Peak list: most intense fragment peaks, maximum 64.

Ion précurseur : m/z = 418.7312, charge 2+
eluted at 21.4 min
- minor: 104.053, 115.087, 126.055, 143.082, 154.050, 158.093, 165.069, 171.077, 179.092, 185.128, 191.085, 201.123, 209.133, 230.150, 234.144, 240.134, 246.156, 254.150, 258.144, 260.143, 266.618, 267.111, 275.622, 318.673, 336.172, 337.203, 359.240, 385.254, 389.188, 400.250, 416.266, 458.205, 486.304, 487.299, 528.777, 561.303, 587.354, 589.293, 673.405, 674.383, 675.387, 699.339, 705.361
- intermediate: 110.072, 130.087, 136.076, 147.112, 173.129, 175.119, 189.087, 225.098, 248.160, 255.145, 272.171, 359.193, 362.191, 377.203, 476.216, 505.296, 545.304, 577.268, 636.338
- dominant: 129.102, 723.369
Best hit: ISMKETK
Confidence: 99%
Mods: none
Calculated monoisotopic mass: 835.4473 Da
Intensity explained: 54%
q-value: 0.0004
From protein: Brefeldin A-inhibited guanine nucleotide-exchange protein 1 (ARFGEF1, Q9Y6D6)
Location: 882-888
Organism: Homo sapiens
Residues the ladder does not order: none
Fragment matches: 104.053 -> immonium M, 129.102 -> y1-H2O, 130.087 -> y1-NH3, 147.112 -> y1, 173.129 -> a2, 201.123 -> b2, 230.150 -> y2-H2O, 248.160 -> y2, 318.673 -> y5²⁺, 359.193 -> y3-H2O, 362.191 -> y6²⁺, 377.203 -> y3, 389.188 -> MKE internal, 476.216 -> SMKE internal, 505.296 -> y4, 636.338 -> y5, 705.361 -> y6-H2O, 723.369 -> y6
Likely interfering peptide: SEHSHSTTLPR [z=3] - 175.119 -> y1, 272.171 -> y2, 385.254 -> y3, 486.304 -> y4, 587.354 -> y5, 674.383 -> y6

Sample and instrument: Sample origin: Homo sapiens. Experimental condition: run type: fraction series; material: kidney cortex biopsy, pooled; fraction: gel slice 05. Protein cleavage by trypsin. What were the spectra measured on? Q Exactive HF.